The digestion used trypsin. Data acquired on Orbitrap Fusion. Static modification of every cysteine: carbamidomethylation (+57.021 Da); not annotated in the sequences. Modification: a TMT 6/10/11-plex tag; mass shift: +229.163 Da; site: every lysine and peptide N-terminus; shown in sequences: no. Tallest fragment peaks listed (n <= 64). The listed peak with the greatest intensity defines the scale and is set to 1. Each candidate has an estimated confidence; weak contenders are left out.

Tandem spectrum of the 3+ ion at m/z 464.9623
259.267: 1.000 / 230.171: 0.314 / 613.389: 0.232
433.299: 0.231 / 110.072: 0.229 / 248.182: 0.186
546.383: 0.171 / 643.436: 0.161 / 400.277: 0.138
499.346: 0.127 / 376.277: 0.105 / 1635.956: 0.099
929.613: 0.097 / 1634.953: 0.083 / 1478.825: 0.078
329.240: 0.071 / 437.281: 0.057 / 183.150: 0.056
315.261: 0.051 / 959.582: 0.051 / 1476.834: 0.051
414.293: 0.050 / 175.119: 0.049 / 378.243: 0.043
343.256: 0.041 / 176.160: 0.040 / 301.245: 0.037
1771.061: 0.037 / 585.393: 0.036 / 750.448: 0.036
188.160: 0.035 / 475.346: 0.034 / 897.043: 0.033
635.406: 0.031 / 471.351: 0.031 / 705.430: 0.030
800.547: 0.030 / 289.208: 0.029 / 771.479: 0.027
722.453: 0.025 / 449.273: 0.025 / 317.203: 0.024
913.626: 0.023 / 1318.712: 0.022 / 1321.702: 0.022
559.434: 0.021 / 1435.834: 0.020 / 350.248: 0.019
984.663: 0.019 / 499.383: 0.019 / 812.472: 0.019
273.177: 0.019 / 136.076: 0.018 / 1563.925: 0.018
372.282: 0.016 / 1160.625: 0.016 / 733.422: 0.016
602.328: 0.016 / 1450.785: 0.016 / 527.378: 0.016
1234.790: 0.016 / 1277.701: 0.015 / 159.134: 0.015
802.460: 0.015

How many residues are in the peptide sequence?
9 residues in total.

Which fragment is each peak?
376.277 y1, 433.299 y2, 546.383 y3, 643.436 y4, 329.240 b1, 400.277 b2, 499.346 b3, 613.389 b4, 750.448 b5, 733.422 b5-NH3, 301.245 a1, 372.282 a2, 471.351 a3, 585.393 a4, 722.453 a5, 110.072 H immonium, 230.171 whole tag

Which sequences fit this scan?
VAVNHPLGK
Reliability: confident, 99%

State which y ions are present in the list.
y1, y2, y3 and y4.

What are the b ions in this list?
b1, b2, b3, b4 and b5.